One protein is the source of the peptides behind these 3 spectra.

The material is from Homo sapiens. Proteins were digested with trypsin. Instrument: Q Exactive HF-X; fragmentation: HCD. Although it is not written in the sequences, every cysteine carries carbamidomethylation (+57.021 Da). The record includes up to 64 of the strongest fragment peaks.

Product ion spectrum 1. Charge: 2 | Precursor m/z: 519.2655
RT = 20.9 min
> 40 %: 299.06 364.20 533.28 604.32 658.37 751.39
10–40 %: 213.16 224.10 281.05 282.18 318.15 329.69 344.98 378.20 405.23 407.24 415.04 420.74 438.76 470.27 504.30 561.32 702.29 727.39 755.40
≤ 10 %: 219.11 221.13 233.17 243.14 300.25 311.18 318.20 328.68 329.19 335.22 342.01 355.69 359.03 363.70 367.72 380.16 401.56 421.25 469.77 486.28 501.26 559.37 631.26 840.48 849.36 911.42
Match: VLS[Phospho]PGVSHR[Label:13C(6)], probability 99%
Peak annotations:
* 364.20 = y7-H3PO4(2+)
* 658.37 = y6
* 329.69 = y6(2+)
* 504.30 = y4
* 561.32 = y5
* 420.74 = y8-H3PO4(2+)
* 405.23 = y3
* 727.39 = y7-H3PO4
* 282.18 = b3-H3PO4
* 213.16 = b2
* 380.16 = b3
* 318.20 = y2
* 840.48 = y8-H3PO4

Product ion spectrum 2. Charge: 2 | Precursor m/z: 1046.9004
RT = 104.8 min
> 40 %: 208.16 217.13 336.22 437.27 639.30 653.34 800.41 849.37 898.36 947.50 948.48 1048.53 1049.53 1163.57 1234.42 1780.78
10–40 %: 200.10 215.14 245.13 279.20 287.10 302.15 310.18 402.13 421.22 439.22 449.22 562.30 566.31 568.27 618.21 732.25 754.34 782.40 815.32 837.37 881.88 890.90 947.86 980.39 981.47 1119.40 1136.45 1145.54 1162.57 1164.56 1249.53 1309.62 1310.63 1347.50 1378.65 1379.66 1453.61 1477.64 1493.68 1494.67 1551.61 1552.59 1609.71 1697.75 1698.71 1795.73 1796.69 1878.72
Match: AQPFGFIDS[Phospho]DT[Phospho]DAEEER[Label:13C(6)], probability 99%
Peak annotations:
* 898.36 = y15-H3PO4(2+)
* 1234.42 = y10-H3PO4
* 639.30 = y5
* 200.10 = b2
* 449.22 = int PFGF
* 1551.61 = y13-H3PO4
* 302.15 = int PFG
* 1119.40 = y9-H3PO4
* 1347.50 = y11-H3PO4
* 754.34 = y6
* 837.37 = y7-H3PO4
* 439.22 = y3
* 310.18 = y2
* 562.30 = int PFGFI
* 568.27 = y4

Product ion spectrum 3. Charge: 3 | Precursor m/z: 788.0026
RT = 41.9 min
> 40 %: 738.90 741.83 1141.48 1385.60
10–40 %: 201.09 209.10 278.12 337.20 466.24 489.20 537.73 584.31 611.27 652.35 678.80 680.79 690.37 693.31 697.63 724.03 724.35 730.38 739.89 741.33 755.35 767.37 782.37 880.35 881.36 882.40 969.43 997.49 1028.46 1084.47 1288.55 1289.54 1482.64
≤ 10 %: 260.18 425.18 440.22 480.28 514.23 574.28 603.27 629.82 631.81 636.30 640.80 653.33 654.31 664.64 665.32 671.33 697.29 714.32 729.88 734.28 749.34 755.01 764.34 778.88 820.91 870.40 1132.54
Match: AHS[Phospho]EK[Label:2H(4)]DQPPFGDSDDSVEADK[Label:2H(4)], probability 99%
Peak annotations:
* 741.83 = y14(2+)
* 1141.48 = y11
* 1385.60 = y13
* 782.37 = b7-H3PO4
* 209.10 = b2
* 1288.55 = y12
* 880.35 = b7
* 969.43 = y9
* 755.35 = p-H3PO4(3+)
* 1084.47 = y10
* 489.20 = b8(2+)
* 1482.64 = y14
* 693.31 = y13(2+)
* 767.37 = y7
* 652.35 = y6
* 466.24 = y4
* 611.27 = b10(2+)
* 1028.46 = y19-H3PO4(2+)
* 201.09 = int EA
* 278.12 = b3-H3PO4
* 882.40 = y8
* 537.73 = b9(2+)
* 337.20 = y3
* 749.34 = b14-H3PO4(2+)
* 697.29 = b12(2+)
* 654.31 = b6-H3PO4
* 514.23 = int PPFGD
* 734.28 = b6-H2O
* 440.22 = b8-H3PO4(2+)

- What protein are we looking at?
  Mediator of DNA damage checkpoint protein 1 (MDC1, Q14676).